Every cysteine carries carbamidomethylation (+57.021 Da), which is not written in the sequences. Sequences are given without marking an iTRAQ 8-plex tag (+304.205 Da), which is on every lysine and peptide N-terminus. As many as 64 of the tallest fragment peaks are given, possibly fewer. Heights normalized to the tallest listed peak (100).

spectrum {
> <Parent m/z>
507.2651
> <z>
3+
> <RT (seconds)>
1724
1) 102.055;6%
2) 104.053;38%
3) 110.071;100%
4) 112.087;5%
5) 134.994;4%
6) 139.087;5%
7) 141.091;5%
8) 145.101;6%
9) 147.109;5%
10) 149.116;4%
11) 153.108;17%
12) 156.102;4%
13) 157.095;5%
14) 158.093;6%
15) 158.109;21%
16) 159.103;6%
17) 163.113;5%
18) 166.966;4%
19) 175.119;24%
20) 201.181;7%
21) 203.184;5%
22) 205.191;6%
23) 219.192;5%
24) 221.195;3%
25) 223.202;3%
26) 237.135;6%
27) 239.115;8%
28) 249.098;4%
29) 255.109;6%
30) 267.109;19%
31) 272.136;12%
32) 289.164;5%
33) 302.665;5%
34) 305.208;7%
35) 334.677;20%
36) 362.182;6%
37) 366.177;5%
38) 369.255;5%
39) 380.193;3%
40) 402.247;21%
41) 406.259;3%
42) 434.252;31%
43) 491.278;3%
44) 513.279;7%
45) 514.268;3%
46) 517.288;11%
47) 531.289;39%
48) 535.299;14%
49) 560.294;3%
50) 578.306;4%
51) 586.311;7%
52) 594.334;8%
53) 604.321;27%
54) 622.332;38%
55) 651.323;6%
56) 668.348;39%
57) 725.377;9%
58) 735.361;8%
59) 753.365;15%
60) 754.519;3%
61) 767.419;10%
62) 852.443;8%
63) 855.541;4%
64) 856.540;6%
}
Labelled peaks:
mz,ion
175.12,y1
289.16,y2
402.25,y3
531.29,y4
668.35,y5
334.68,y5(2+)
767.42,y6
434.25,b1
535.30,b2
622.33,b3
753.37,b4
852.44,b5
158.09,y1-NH3
272.14,y2-NH3
513.28,y4-H2O
514.27,y4-NH3
651.32,y5-NH3
517.29,b2-H2O
604.32,b3-H2O
735.36,b4-H2O
406.26,a1
594.33,a3
725.38,a4
237.14,internal-VH
239.12,internal-HE-CO
249.10,internal-HE-H2O
267.11,internal-HE
362.18,internal-HEL-H2O
366.18,internal-VHE
380.19,internal-HEL
102.06,imm E
104.05,imm M
110.07,imm H
112.09,imm R-NH3
Putative peptide: ETSMVHELNR
Conf.: almost certain, 99%
Other candidates: none
Explained intensity: 77%; Bonds covered: 9 of 9

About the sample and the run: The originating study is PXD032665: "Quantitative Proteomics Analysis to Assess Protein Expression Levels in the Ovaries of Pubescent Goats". Organism of origin: Capra hircus. Sample details: strain: Anhui white goat; material: ovary; itraq mix: prepubertal and pubertal ovaries. The protease used was trypsin. Instrument = Q Exactive HF.